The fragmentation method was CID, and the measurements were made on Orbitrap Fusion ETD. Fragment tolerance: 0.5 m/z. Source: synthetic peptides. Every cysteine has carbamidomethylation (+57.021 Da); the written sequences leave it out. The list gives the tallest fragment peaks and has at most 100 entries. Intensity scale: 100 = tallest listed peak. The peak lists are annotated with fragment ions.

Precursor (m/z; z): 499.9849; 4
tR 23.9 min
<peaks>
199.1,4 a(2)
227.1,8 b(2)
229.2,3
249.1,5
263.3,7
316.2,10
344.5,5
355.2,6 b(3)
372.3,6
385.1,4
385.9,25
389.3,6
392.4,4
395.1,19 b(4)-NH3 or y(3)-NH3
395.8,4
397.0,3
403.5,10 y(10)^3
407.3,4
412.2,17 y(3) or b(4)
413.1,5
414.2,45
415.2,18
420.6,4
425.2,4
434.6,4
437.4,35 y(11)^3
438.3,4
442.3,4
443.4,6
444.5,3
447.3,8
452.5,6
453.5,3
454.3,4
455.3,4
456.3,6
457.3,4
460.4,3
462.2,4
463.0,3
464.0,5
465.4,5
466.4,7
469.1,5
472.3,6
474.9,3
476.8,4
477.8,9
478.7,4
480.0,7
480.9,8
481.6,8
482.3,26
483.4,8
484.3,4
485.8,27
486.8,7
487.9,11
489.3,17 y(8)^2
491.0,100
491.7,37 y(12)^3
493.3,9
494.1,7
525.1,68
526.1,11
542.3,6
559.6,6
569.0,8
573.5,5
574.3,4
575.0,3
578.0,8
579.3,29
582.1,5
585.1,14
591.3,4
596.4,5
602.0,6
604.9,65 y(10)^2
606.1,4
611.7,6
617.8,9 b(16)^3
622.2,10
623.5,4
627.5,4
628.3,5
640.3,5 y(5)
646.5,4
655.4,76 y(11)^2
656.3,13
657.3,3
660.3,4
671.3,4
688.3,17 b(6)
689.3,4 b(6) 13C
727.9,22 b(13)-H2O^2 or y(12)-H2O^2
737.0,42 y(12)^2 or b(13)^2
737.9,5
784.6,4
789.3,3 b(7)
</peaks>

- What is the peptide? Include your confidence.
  {"PEQGLYTCAAEHDLHQK": 0.99}

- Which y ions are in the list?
  y5, y8, y10, y11 and y12.

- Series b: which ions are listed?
  b2, b3, b6, b7 and b16.

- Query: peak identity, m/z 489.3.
  m/z 489.3, ion y(8)^2, the last 8 residues (AEHDLHQK), charge 2+.